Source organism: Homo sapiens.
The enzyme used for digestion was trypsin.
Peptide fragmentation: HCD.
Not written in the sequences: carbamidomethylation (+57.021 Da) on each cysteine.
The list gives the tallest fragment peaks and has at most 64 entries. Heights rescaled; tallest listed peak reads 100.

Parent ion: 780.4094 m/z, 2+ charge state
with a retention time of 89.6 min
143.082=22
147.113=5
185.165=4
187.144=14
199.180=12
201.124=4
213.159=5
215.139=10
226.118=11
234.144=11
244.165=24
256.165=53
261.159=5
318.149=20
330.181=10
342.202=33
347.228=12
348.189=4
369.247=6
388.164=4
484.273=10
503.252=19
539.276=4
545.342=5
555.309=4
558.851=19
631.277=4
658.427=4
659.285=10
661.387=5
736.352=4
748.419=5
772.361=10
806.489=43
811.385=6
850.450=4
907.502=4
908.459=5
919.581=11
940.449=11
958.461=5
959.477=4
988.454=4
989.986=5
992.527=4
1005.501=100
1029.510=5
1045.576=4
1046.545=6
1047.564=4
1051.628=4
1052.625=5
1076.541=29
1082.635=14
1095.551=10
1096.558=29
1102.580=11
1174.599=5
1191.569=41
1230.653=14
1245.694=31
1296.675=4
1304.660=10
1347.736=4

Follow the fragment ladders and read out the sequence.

Since the precursor at m/z 780.4094 has charge 2+, its neutral mass is 1558.804 Da.

With water plus a proton (19.018) as the starting point, the y ladder from the C-terminus reads:
y1 147.113: +128.095 = K
y2 234.144: +87.031 = S
y3 347.228: +113.084 = L/I
y ion 661.387: +314.159 = a gap consistent with K + W
y ion 748.419: +87.032 = S
y ion 908.459: +160.040 = C(+57.02)
y ion 1005.501: +97.042 = P
y ion 1076.541: +71.040 = A
y ion 1191.569: +115.028 = D
y ion 1304.660: +113.091 = L/I
Going from the last y ion to the whole peptide (MH+): 255.15 = a gap consistent with R + V

Beginning at a proton (1.007), read the b ions from the N-terminus:
b ion 143.082: +142.075 = maybe A + A
b ion 256.165: +113.083 = L/I
b ion 369.247: +113.082 = L/I
b ion 484.273: +115.026 = D
b ion 555.309: +71.036 = A

That gives <gap 142.075>LLDAPCS<gap 314.159>LSK; these steps do not settle the rest. Leu and Ile weigh the same, so both are written L.

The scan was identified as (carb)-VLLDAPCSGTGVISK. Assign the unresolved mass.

142.075 = (carb)-V (calculated 142.074)
314.159 = GTGV (calculated 314.159)
Calculated mass 1558.802 Da; observed 1558.804 Da.

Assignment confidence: very high
Matched peaks: 143.08 = b1; 147.11 = y1; 185.17 = internal-VI-CO; 201.12 = internal-IS; 213.16 = internal-VI; 234.14 = y2; 256.17 = b2; 342.20 = internal-LLD; 347.23 = y3; 369.25 = b3; 484.27 = b4; 503.25 = y10++; 555.31 = b5; 661.39 = y7; 748.42 = y8; 908.46 = y9; 1005.50 = y10; 1076.54 = y11; 1191.57 = y12; 1304.66 = y13